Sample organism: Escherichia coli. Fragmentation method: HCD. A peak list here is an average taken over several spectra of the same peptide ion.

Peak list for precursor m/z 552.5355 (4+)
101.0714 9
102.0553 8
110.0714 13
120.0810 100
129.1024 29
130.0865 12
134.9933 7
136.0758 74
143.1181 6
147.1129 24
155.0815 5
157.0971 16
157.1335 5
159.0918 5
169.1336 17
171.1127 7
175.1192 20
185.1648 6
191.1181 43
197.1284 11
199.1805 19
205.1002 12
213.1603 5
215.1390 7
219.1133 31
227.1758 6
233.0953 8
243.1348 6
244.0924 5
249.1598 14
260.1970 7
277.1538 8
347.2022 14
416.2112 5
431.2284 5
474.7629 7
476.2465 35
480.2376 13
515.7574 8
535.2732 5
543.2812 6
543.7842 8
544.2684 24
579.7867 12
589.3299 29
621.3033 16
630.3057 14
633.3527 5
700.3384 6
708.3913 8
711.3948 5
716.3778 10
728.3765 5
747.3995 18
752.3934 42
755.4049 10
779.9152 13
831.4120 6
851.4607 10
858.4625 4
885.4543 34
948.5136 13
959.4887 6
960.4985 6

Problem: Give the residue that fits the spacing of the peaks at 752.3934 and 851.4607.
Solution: A gap of 99.0673 fits valine (V), residue mass 99.0684.

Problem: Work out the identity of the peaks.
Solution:
- y1 +R, 175.1192
- y3 +TA, 347.2022
- y4 +E, 476.2465
- y5 +L, 589.3299
- y6 +Y, 752.3934
- y7 +V, 851.4607
- y8 +P, 948.5136
- y8++, 474.7629
- b8, 831.4120
- b8++, 416.2112
- b9++ +Q, 480.2376
- b10++ +A, 515.7574
- b11++ +G, 544.2684
- b12++ +A, 579.7867
- b13++ +T, 630.3057
- b15++ +PV, 728.3765
- b13-H2O++, 621.3033
- Imm-Q, 101.0714
- Imm-E, 102.0553
- Imm-H, 110.0714
- Imm-Y, 136.0758

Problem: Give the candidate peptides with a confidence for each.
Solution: SN[+0.9840]HHGALLQAGATPVYLETAR [very strong]

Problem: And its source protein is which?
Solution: Inducible ornithine decarboxylase (speF, P24169), residues 226 to 246.

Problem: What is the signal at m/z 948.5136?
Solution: At m/z 948.5136: y8, corresponding to the last 8 residues (PVYLETAR), charge 1+.